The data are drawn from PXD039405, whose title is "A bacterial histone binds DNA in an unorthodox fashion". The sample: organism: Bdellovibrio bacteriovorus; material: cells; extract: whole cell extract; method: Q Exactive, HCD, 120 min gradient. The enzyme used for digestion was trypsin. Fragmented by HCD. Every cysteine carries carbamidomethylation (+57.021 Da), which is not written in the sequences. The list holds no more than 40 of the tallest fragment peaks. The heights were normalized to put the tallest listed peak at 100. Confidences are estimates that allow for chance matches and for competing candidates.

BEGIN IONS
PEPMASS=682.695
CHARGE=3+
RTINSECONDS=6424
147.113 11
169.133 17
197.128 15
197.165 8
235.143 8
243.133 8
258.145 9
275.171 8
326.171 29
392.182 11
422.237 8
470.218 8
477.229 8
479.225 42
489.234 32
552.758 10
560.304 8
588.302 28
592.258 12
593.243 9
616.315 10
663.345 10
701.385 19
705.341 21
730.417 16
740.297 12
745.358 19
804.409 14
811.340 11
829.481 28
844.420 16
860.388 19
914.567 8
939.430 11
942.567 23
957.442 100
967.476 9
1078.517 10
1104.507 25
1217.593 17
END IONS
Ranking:
1. KIPVEYVLFPDEGHGFAK | high
Mods: none; Theoretical neutral mass: 2045.0622 Da; Bond coverage: 9 of 17; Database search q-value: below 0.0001; Source protein: Dipeptidyl anminopeptidase (B9G79_06675, A0A1Z3N727); Taxon: Bdellovibrio bacteriovorus; Measured neutral mass: 2045.063 Da
Marked peaks:
| m/z | ion |
|---|---|
| 147.113 | y1 |
| 422.237 | y4 |
| 616.315 | y6 |
| 745.358 | y7 |
| 860.388 | y8 |
| 957.442 | y9 |
| 479.225 | y9 2+ |
| 1104.507 | y10 |
| 552.758 | y10 2+ |
| 1217.593 | y11 |
| 730.417 | b6 |
| 829.481 | b7 |
| 942.567 | b8 |
| 939.430 | y9-H2O |
| 470.218 | y9-H2O 2+ |
| 275.171 | b5-H2O 2+ |
| 804.409 | b14-NH3 2+ |
| 914.567 | a8 |
| 169.133 | int PV-CO |
| 197.128 | int PV |
| 326.171 | int PVE |
| 392.182 | int VEY |
| 489.234 | int PVEY |
| 588.302 | int PVEYV |
| 701.385 | int PVEYVL |
Likely also present: THVETIYYAYVLDSDQK, 3+, precursor 682.33. Ions: y4 477.229, y5 592.258, y6 705.341, b7 844.420, y8 967.476, b9 1078.517